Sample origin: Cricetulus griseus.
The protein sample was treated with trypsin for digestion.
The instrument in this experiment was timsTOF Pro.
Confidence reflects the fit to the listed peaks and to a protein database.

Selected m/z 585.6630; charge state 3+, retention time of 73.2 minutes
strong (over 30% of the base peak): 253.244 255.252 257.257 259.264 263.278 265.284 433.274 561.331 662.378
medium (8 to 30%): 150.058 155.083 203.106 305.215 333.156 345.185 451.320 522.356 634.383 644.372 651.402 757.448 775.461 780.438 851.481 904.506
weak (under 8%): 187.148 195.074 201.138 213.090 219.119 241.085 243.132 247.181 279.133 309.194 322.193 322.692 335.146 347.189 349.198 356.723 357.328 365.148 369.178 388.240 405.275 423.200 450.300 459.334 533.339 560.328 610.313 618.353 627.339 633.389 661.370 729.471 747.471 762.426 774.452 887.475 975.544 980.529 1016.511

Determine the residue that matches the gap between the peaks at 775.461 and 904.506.
The difference is 129.045, which corresponds to glutamate (E), residue mass 129.043.

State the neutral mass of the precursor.
The calculation (m/z − 1.00728) × 3 returns 1753.967 Da.

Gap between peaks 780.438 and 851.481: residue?
The gap comes to 71.043. The residue that fits is alanine (A), residue mass 71.037.

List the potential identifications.
[TMTpro]-QQTLEAEEAK[TMTpro] (prob. 99%)

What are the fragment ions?
305.215 [tag ion]; 405.275 [a1+]; 433.274 [b1+]; 451.320 [y1+]; 522.356 [y2+]; 533.339 [a2+]; 561.331 [b2+]; 633.389 [y3-H2O+]; 634.383 [a3+]; 644.372 [b3-H2O+]; 651.402 [y3+]; 662.378 [b3+]; 747.471 [a4+]; 757.448 [b4-H2O+]; 762.426 [y4-H2O+]; 775.461 [b4+]; 780.438 [y4+]; 851.481 [y5+]; 887.475 [b5-NH3+]; 904.506 [b5+]; 975.544 [b6+]; 980.529 [y6+]

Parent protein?
Drebrin (H671_3g8828, A0A061IAS8), residues 681 to 690; number of other genes with the same peptide: 2.

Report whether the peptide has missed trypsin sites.
No missed sites.